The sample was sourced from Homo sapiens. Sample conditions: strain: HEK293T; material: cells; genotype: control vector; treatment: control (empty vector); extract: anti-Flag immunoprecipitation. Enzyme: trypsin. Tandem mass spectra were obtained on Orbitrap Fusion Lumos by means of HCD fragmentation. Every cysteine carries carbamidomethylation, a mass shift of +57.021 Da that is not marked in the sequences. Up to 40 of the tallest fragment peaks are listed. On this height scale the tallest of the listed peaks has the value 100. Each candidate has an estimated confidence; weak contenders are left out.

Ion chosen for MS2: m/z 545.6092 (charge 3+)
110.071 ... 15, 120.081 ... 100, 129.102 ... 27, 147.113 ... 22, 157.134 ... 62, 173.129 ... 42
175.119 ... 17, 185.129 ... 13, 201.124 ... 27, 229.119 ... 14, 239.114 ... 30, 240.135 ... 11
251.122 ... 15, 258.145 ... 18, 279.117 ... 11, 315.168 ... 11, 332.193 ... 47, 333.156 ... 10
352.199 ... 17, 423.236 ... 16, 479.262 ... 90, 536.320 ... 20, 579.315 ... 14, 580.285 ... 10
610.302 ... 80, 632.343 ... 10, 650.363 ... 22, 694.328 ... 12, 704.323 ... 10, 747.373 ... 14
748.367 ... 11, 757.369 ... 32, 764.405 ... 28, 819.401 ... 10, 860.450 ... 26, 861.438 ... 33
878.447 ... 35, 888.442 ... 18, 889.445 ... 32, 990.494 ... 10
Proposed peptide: AITHLNNNFMFGQK (confidence 99%)
Monoisotopic mass: 1633.8035 Da
Error: +1.4 ppm
Backbone bonds with an ion: 10 of 13
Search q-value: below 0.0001
Protein: Heterogeneous nuclear ribonucleoprotein L (HNRNPL, P14866)
Protein positions: 435-448
Protein's organism: Homo sapiens
Order not shown by the fragments: A1-I2, T3-H4, G12-Q13
Interpreted peaks:
120.081 → immonium F
479.262 → y4
610.302 → y5
157.134 → a2
332.193 → y3
878.447 → b8
757.369 → y6
239.114 → TH internal
764.405 → b7
129.102 → y1-H2O
147.113 → y1
650.363 → b6
536.320 → b5
258.145 → y2-NH3
352.199 → ITH internal
423.236 → b4
110.071 → immonium H
251.122 → FM-CO internal
747.373 → b7-NH3
185.129 → b2
315.168 → y3-NH3
240.135 → y4++
279.117 → FM internal
333.156 → FGQ internal